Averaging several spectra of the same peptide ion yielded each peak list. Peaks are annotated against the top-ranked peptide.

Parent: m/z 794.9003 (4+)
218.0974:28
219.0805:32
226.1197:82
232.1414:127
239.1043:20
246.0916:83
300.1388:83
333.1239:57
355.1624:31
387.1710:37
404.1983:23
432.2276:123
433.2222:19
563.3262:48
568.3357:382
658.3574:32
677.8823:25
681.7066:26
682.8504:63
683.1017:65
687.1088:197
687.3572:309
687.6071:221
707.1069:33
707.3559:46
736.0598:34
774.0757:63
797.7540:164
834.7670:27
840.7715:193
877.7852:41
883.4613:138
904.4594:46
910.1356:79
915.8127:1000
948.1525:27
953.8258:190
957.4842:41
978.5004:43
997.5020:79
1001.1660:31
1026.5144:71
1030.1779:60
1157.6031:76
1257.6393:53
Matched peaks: {"y2": 232.1414, "y4": 432.2276, "y10++": 563.3262, "y18+++": 681.7066, "y19+++": 736.0598, "y20+++": 774.0757, "y21+++": 797.7540, "y22+++": 840.7715, "y23+++": 883.4613, "y25+++": 953.8258, "y26+++": 997.5020, "b24+++": 915.8127, "b3-H2O": 300.1388, "int MN-CO": 218.0974, "int SM": 219.0805, "int PQ": 226.1197, "int MN": 246.0916, "int SMN": 333.1239, "int PQE": 355.1624}
Top candidate: VSMNPQEANYAYLRGEVELVRLPDAEGR [90%]
Modifications: none
Molecular formula: C137H218N40O45S
Theoretical neutral mass: 3175.5720 Da
Bonds covered: 11 of 27
Protein: Inducible ornithine decarboxylase (speF, P24169)
Position in protein: 624-651
Species: Escherichia coli
Order not shown by the fragments: V1-S2, N4-P5, A11-E18, L19-D24, A25-E26, G27-R28

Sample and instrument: Source organism: Escherichia coli. Spectra were acquired by HCD fragmentation.